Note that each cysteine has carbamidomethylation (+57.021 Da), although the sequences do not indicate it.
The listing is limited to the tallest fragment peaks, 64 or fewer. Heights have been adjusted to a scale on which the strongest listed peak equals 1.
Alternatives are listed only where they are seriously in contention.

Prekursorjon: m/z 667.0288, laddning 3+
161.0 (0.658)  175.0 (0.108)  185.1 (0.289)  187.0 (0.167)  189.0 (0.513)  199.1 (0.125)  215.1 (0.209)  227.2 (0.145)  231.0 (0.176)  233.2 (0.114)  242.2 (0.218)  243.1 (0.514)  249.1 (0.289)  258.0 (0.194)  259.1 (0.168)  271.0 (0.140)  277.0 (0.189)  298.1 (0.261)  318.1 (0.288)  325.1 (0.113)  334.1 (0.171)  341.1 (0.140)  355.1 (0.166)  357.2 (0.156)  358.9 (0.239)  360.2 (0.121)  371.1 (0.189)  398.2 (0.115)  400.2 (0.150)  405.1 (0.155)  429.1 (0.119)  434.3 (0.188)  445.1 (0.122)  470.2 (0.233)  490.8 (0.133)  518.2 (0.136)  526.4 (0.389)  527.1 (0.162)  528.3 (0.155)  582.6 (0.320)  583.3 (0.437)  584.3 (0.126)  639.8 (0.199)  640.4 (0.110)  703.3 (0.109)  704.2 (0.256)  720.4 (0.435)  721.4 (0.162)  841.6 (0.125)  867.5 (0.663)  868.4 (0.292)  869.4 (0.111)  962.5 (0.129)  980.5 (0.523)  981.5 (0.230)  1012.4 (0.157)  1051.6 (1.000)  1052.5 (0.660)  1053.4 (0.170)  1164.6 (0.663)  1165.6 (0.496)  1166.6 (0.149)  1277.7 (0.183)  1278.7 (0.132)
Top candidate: GMEFEGAIIALFHLLATR[Label:13C(6)15N(4)]
Confidence: 99%
Error: +0.5 ppm | Intensity explained: 60% | Bond coverage: 12 of 17 | Source protein: Protein transport protein Sec61 subunit alpha isoform 1 (SEC61A1, P61619) | Residues: 206-223 | Taxon: Homo sapiens | Neutral mass: 1998.065 Da | Residues whose order the peaks leave open: G1-M2, F4-A7, A16-T17
Fragment ions: 185.1 = y1 | 357.2 = y3 | 470.2 = y4 | 583.3 = y5 | 720.4 = y6 | 867.5 = y7 | 434.3 = y7^2+ | 980.5 = y8 | 490.8 = y8^2+ | 1051.6 = y9 | 526.4 = y9^2+ | 1164.6 = y10 | 582.6 = y10^2+ | 1277.7 = y11 | 841.6 = y15^2+ | 189.0 = b2 | 318.1 = b3 | 640.4 = b12^2+ | 161.0 = a2 | 703.3 = y13^2+ or y6-NH3 | 962.5 = y8-H2O or y17-H2O^2+ | 584.3 = y5 M+1 | 721.4 = y6 M+1 | 868.4 = y7 M+1 | 981.5 = y8 M+1 | 1052.5 = y9 M+1 | 1165.6 = y10 M+1 | 1278.7 = y11 M+1

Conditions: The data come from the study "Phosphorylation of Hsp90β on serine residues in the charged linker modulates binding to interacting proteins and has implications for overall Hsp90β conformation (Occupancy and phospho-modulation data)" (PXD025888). Sample from Homo sapiens. For these measurements the instrument was Orbitrap Fusion. Fragments were measured at unit resolution, so match them within 0.5 m/z.